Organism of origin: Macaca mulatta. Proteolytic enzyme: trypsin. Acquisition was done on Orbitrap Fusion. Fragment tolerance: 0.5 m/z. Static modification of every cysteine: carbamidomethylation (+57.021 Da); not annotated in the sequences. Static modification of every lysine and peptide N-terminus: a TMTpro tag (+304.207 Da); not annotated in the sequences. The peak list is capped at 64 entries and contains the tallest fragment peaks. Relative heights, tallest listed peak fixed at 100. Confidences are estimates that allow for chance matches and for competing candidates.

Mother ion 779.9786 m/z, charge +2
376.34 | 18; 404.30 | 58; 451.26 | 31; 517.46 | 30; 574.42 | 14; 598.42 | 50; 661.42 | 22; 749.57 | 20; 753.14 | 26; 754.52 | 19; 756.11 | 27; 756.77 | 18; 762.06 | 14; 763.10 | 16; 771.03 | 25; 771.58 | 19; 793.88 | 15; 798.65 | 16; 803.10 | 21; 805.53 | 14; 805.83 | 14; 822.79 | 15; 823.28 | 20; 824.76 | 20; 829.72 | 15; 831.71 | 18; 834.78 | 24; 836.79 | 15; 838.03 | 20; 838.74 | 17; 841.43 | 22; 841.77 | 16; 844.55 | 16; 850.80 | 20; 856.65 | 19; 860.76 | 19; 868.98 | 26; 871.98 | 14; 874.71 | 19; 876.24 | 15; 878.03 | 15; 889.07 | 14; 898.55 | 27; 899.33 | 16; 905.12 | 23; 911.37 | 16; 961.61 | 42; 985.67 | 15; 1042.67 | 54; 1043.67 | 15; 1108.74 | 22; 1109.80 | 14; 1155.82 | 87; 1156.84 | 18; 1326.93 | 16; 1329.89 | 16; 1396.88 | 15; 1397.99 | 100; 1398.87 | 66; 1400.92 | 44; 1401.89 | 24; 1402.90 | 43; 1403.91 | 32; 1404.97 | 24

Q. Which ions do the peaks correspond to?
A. 1155.82 y9; 404.30 b1; 1042.67 y8; 598.42 y2; 961.61 b8; 451.26 y1; 517.46 b2; 898.55 y6; 771.03 parent-H2O++; 1108.74 b9; 841.43 y5; 661.42 b4; 754.52 y4; 1156.84 y9 13C; 376.34 a1; 844.55 b7-H2O; 1043.67 y8 13C; 985.67 y7; 574.42 b3; 1109.80 b9 13C; 805.53 b6

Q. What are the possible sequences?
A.
1. VLGSGSGVFK | 0.99

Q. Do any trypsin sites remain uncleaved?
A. None were missed.

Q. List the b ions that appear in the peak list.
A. b1, b2, b3, b4, b6, b8 and b9.

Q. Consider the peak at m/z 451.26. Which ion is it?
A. m/z 451.26, ion y1, the last residue (K), charge 1+.

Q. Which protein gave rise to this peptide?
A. Dipeptidyl peptidase 4 (DPP4, F6VRB0), residues 639 to 648; it is shared, with other genes numbering 1.